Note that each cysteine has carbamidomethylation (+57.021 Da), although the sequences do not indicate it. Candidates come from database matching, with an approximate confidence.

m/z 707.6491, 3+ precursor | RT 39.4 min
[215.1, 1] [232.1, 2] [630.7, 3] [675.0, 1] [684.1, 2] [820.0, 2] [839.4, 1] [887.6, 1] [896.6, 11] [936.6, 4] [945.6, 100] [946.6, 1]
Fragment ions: no assignments
Peptide call: no confident match

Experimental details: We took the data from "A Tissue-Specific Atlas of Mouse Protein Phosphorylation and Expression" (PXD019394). The biological source of the sample is Mus musculus. Sample conditions: run type: fraction series; material: testis; extract: phosphopeptides, SCX-IMAC enrichment; fraction: 5. Enzymatic digestion was performed using trypsin. The peptide ions were fragmented by CID; the mass spectrometer was LTQ Orbitrap. MS2 resolution: low (0.5 m/z tolerance).